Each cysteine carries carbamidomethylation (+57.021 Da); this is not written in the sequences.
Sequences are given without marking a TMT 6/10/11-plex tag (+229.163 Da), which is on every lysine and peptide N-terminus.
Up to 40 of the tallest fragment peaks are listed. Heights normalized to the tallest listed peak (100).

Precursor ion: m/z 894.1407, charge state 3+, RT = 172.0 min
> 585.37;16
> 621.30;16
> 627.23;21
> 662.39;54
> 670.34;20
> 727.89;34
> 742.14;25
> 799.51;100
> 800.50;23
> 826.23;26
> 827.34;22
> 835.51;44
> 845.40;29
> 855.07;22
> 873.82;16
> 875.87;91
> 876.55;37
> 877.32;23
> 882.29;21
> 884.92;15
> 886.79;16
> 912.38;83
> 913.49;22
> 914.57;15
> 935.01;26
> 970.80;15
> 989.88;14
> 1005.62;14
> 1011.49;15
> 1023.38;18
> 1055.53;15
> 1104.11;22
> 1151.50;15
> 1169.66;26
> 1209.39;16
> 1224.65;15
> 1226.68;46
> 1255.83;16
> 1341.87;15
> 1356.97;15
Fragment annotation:
m/z 627.23: y4
m/z 742.14: y5 +D
m/z 912.38: y7 +GL
m/z 1169.66: y10 +GTV
m/z 1226.68: y11 +G
m/z 670.34: y12^2 +L
m/z 585.37: b3 +ELI
m/z 799.51: b5 +TI
m/z 1341.87: b11
m/z 727.89: b12^2 +L
m/z 884.92: b16^2
m/z 1151.50: y10-H2O
m/z 1224.65: b10-H2O
m/z 662.39: b11-H2O^2
m/z 875.87: b16-H2O^2
m/z 835.51: y16^2 or b15^2
m/z 1011.49: y8 or b7
m/z 800.50: b5 13C
Ranking:
1) ELITIPDGSSVLGGTVGLDW[Trp->Kynurenin]FDR (35%)
2) something unlisted (65%)
Neutral mass: 2679.400 Da

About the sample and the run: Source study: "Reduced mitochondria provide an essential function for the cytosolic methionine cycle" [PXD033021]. Species sampled: Paratrimastix pyriformis. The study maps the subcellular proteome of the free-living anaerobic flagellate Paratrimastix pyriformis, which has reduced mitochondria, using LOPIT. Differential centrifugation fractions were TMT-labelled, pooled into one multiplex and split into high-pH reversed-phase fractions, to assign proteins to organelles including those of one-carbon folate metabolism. Experimental condition: material: cells; tmt channels: differential centrifugation subcellular fractions (LOPIT). The sample was digested using trypsin. Instrument: Orbitrap Fusion, CID. Expect fragment mass errors of up to 0.5 m/z.